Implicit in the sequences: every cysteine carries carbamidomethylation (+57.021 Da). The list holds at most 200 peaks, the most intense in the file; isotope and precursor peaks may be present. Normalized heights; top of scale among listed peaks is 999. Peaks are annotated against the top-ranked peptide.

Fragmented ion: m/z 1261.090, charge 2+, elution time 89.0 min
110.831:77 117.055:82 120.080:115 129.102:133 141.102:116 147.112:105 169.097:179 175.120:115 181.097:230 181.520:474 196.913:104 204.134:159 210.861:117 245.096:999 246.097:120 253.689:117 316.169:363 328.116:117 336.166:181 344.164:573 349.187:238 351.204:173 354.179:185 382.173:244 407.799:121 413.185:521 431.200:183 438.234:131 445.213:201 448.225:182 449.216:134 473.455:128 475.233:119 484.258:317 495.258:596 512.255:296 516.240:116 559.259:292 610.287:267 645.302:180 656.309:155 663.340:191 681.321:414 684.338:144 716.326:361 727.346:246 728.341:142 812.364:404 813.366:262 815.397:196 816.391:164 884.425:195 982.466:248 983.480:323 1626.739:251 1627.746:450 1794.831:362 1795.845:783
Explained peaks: {"147.112": "y1", "204.134": "y2", "351.204": "y3", "438.234": "y4", "495.258": "y5", "610.287": "y6", "681.321": "y7", "812.364": "y8", "982.466": "y10", "656.309": "y13++", "1626.739": "y16", "1794.831": "y18", "169.097": "b2", "413.185": "b4", "512.255": "b5", "727.346": "b7", "129.102": "y1-H2O", "349.187": "b4-CH4SO", "141.102": "a2", "484.258": "a5", "316.169": "int PAF", "344.164": "int PM[Oxidation]V", "120.080": "imm. F", "813.366": "y8 13C", "1627.746": "y16 13C"}
Match: PAPM[Oxidation]VSQPAPAFEAEAVMADGSFGK
Confidence: 99%
Competing matches: none close
Mods: oxidation on M4
Elemental formula: C111H169N27O36S2
Calculated monoisotopic mass: 2520.1665 Da
Explained intensity: 49%
Cleavages seen: 15 of 24
From protein: Alkyl hydroperoxide reductase/ Thiol specific antioxidant/ Mal allergen, putative (TGME49_217890, A0A125YNG8)
Order not fixed by the main ion series: P1-A2, P3-M4, S6-Q7, P8-A9, P10-F12, E13-E15, A16-V17

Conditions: The sample was taken from Toxoplasma gondii ME49. Conditions of this sample: strain: ME49; extract: in-gel tryptic digest. The proteins had been digested by trypsin. Instrument = Orbitrap Eclipse.